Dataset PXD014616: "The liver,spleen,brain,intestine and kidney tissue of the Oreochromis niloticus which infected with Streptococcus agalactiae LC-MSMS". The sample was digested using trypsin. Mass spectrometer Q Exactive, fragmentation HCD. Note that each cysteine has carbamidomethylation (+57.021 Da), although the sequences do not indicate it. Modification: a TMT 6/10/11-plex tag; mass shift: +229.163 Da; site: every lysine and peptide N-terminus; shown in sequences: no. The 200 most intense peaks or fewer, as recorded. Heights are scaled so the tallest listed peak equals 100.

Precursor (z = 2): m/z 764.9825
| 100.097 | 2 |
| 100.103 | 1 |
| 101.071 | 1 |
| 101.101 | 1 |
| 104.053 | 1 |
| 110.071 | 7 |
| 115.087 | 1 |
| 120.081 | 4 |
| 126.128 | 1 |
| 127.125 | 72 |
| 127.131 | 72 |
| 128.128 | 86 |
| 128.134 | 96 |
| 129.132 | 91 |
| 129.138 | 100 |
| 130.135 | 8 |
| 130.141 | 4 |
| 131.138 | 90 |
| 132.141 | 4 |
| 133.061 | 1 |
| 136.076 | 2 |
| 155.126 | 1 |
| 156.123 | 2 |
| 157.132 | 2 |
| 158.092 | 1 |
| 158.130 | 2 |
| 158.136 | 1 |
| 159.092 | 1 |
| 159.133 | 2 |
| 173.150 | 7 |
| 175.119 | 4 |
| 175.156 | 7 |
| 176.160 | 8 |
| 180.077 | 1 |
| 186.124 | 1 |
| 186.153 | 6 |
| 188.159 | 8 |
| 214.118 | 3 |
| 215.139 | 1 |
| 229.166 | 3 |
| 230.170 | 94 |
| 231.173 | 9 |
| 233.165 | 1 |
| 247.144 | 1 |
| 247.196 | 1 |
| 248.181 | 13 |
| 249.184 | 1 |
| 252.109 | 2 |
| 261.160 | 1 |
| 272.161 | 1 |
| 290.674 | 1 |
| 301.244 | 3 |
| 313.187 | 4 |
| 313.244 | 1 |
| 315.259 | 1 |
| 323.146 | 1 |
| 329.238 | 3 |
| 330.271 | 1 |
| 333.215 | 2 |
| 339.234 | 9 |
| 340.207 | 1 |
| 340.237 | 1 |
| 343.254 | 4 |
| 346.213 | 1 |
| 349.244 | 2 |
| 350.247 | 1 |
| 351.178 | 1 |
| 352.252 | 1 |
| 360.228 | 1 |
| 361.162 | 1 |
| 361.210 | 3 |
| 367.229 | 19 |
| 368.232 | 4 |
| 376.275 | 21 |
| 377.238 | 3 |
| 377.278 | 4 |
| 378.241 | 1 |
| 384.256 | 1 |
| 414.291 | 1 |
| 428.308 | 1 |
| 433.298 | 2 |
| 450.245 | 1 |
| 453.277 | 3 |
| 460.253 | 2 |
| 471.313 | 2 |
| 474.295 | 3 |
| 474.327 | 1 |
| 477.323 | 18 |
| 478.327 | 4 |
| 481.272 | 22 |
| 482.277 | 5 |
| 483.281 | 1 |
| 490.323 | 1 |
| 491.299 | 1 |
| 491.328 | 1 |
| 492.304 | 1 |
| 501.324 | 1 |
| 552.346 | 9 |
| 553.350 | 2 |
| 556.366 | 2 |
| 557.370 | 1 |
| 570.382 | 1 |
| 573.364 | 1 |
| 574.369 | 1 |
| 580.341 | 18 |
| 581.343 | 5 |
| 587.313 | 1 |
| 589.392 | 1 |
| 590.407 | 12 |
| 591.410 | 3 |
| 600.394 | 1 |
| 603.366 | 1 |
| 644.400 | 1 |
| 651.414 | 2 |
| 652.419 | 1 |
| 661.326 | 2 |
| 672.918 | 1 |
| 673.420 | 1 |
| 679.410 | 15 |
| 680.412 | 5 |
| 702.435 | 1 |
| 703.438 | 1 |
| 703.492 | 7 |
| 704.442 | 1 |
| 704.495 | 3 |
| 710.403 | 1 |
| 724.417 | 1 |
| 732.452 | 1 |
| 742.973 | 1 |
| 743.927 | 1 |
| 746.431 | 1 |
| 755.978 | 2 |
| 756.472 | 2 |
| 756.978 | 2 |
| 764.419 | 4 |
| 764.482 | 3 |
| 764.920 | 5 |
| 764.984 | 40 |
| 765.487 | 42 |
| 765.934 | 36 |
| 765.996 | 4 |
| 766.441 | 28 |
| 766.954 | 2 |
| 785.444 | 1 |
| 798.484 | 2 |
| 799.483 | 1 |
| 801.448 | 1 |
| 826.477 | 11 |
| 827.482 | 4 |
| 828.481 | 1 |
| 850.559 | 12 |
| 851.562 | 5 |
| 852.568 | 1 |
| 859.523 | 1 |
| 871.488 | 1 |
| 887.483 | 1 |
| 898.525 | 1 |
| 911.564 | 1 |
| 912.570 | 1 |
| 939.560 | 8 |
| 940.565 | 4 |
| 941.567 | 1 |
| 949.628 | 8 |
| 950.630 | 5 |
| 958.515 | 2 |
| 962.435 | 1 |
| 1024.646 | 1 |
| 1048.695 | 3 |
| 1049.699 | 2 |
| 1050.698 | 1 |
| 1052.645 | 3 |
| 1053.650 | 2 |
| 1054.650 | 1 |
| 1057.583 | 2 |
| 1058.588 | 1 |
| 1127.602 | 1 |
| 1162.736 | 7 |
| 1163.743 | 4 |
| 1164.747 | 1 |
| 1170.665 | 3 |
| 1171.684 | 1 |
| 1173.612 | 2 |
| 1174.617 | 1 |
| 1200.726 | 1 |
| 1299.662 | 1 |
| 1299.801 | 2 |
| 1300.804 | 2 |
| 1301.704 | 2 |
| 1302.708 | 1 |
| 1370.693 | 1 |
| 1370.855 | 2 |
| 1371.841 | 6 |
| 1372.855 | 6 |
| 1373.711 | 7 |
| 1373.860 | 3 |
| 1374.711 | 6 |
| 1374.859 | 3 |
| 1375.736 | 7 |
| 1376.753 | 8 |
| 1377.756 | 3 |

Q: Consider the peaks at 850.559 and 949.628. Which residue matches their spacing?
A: The step is 99.069; valine (V) has residue mass 99.068 and matches it.

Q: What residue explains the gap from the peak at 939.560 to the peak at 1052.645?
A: gap=113.085; residue=leucine or isoleucine (L/I); residue mass=113.084

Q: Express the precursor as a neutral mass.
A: 1527.950 Da, found by subtracting 1.00728 from the m/z and multiplying the difference by 2.

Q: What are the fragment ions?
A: y1 +K (376.275), y2 +T (477.323), y3 +I (590.407), y4 +L (703.492), y4^2+ (352.252), y5 +F (850.559), y6 +V (949.628), y7 +V (1048.695), y8 +N (1162.736), b1 +H (367.229), b2 +N (481.272), b3 +V (580.341), b4 +V (679.410), b4^2+ (340.207), b5 +F (826.477), b6 +L (939.560), b7 +I (1052.645), y8-NH3^2+ (573.364), a1 (339.234), a2 (453.277), a3 (552.346), a4 (651.414), a5 (798.484), a6 (911.564), a7 (1024.646), precursor-H2O^2+ (755.978), precursor-NH3^2+ (756.472), precursor^2+ (764.984), NV-CO internal (186.124), NV internal (214.118), IT internal (215.139), FL-CO internal (233.165), VF internal (247.144), FL internal (261.160), NVV internal (313.187), VVF internal (346.213), VFL internal (360.228), NVVF internal (460.253), imm. H (110.071), imm. F (120.081), intact tag (230.170), tag reporter (126.128), tag reporter (127.125), tag reporter (127.131), tag reporter (128.128), tag reporter (128.134), tag reporter (129.132), tag reporter (129.138), tag reporter (130.135), tag reporter (130.141), tag reporter (131.138), tag reporter M+1 (132.141), intact tag M+1 (231.173), a1 M+1 (340.237), b1 M+1 (368.232), y1 M+1 (377.278), y2 M+1 (478.327), b2 M+1 (482.277), b2 M+2 (483.281), a3 M+1 (553.350), b3 M+1 (581.343), y3 M+1 (591.410), a4 M+1 (652.419), b4 M+1 (680.412), y4 M+1 (704.495), precursor-NH3^2+ M+1 (756.978), precursor^2+ M+1 (765.487), precursor^2+ M+2 (765.996), a5 M+1 (799.483), b5 M+1 (827.482), b5 M+2 (828.481), y5 M+1 (851.562), y5 M+2 (852.568), a6 M+1 (912.570), b6 M+1 (940.565), b6 M+2 (941.567), y6 M+1 (950.630), y7 M+1 (1049.699), y7 M+2 (1050.698), b7 M+1 (1053.650), b7 M+2 (1054.650), y8 M+1 (1163.743), y8 M+2 (1164.747)

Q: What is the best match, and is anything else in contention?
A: HNVVFLITK
Confidence in the match: very strong, 99%

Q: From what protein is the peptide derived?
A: Clathrin heavy chain (cltca, A0A669DRM3), residues 271 to 279.

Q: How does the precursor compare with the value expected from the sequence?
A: Calculated m/z: 764.9844; error: -2.5 ppm.

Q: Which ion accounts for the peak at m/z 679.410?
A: m/z 679.410 is identified as b4, representing the first 4 residues (HNVV), charge 1+.

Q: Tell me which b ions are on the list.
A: b1, b2, b3, b4, b5, b6 and b7.